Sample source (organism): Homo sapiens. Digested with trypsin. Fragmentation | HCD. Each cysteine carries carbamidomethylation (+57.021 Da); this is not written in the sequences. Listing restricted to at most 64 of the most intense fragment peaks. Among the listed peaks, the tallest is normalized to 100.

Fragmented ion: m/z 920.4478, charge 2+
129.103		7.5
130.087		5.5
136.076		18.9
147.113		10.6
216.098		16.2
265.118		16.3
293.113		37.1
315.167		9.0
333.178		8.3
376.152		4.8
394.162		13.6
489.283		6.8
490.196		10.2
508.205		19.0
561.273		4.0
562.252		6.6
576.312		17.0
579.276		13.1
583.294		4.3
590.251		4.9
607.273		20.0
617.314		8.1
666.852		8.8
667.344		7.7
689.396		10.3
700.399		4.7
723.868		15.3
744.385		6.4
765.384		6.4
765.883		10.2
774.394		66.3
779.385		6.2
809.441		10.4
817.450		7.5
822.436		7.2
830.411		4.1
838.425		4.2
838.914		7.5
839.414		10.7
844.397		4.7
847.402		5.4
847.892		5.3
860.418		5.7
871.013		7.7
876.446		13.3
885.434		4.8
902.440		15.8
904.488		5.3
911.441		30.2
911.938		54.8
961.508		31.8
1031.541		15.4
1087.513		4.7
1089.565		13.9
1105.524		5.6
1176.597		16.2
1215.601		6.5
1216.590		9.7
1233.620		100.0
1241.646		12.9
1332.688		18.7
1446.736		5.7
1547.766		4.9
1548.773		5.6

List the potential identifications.
YETNVGSQGSQLSRGEK (0.99)

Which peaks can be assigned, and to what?
129.10 = y1-H2O; 130.09 = y1-NH3; 136.08 = imm. Y; 147.11 = y1; 216.10 = internal TN; 265.12 = a2; 293.11 = b2; 315.17 = y3-H2O; 333.18 = y3; 376.15 = b3-H2O; 394.16 = b3; 489.28 = y4; 490.20 = b4-H2O; 508.21 = b4; 576.31 = y5; 579.28 = a5; 590.25 = b5-NH3; 607.27 = b5; 617.31 = y12++; 666.85 = y13++; 689.40 = y6; 723.87 = y14++; 765.38 = y15-H2O++; 765.88 = y15-NH3++; 774.39 = y15++; 817.45 = y7; 838.91 = y16++; 839.41 = y16++ isotope; 847.40 = b16++; 904.49 = y8; 911.44 = precursor-H2O++; 911.94 = precursor-NH3++; 961.51 = y9; 1089.57 = y10; 1176.60 = y11; 1215.60 = y12-H2O; 1216.59 = y12-NH3; 1233.62 = y12; 1332.69 = y13; 1446.74 = y14

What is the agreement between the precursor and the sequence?
m/z calculated: 920.4452. Resulting error: +2.8 ppm.

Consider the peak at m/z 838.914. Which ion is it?
m/z 838.914 is identified as y16++, representing the last 16 residues (ETNVGSQGSQLSRGEK), charge 2+.

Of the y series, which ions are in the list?
y1, y3, y4, y5, y6, y7, y8, y9, y10, y11, y12, y13, y14, y15 and y16.